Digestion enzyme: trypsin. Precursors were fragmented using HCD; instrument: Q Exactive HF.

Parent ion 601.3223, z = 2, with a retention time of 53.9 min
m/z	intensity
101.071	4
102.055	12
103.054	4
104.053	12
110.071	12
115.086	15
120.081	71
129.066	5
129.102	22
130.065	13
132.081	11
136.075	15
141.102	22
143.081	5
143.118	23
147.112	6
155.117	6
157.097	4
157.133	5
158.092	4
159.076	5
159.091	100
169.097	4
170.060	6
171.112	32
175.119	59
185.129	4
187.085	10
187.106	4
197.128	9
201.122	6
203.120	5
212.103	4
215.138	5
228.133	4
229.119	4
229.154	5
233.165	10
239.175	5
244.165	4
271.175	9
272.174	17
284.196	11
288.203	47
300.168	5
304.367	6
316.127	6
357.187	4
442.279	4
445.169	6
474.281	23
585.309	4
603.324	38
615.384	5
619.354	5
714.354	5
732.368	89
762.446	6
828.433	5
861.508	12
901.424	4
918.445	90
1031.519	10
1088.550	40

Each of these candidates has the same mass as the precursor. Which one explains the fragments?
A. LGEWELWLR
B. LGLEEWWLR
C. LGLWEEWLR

C
Matched b and y ions per candidate: 6 for A, 8 for B and 10 for C.

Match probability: 99%
Fragment matches: immonium E 102.055; a2 143.118; y1-NH3 158.092; immonium W 159.091; b2 171.112; y1 175.119; y2-NH3 271.175; internal LW-CO 272.174; b3 284.196; y2 288.203; internal LW 300.168; internal WE 316.127; internal WEE 445.169; y3 474.281; y4-H2O 585.309; y4 603.324; y5-H2O 714.354; y5 732.368; y6-NH3 901.424; y6 918.445; y7 1031.519; y8 1088.550